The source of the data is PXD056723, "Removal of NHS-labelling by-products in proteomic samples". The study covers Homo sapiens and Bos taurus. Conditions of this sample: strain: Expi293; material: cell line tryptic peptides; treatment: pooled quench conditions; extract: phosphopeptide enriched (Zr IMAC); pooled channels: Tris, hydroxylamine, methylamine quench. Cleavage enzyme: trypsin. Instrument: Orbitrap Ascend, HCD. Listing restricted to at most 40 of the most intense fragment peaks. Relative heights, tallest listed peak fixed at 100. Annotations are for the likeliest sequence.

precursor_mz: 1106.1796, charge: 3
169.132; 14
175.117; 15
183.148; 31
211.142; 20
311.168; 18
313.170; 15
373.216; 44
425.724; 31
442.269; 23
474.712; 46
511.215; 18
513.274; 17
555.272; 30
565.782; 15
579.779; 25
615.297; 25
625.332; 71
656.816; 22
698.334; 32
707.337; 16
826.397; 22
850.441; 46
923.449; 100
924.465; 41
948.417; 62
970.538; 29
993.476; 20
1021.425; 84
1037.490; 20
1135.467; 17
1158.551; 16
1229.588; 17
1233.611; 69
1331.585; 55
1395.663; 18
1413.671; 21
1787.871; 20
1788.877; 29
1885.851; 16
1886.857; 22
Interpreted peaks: y_1 +R (175.12), y_3 +PT (373.22), y_9 (1021.43), y_9^2+ (511.22), y_10 +N (1135.47), y_12 +PV (1331.59), y_17 (1885.85), b_1 +[+304.2071]-H (442.27), b_6 (948.42), b_6^2+ (474.71), b_8 +PL (1158.55), b_8^2+ (579.78), b_9 +A (1229.59), b_9^2+ (615.30), b_16^2+ (993.48), y_5-H3PO4 (513.27), y_8-H3PO4 (826.40), y_9-H3PO4 (923.45), y_10-H3PO4 (1037.49), y_12-H3PO4 (1233.61), y_17-H3PO4 (1787.87), b_4-H3PO4 (625.33), b_4-H3PO4^2+ (313.17), b_6-H3PO4 (850.44), b_6-H3PO4^2+ (425.72), b_10-H2O^2+ (656.82), b_11-H2O (1413.67), b_11-H2O^2+ (707.34), int. PL-CO (183.15), int. PL (211.14), int. PVN (311.17), int. PLSQE (555.27), y_17-H3PO4 iso1 (1788.88), y_17 iso1 (1886.86)
Matches:
  [+304.2071]-HGGS[+79.9663]PQPLATTPLSQEPVNPPSEAS[+79.9663]PTR, probability 0.90
Precursor mass error: -9.9 ppm
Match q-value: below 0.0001
From protein: Serine/arginine repetitive matrix protein 2 (SRRM2, Q9UQ35)
Organism: Homo sapiens
Neutral mass: 3315.517 Da
Order not fixed by the main ion series: G2-Q6, P7-L8, P12-E16, P17-V18, P20-S25, P26-T27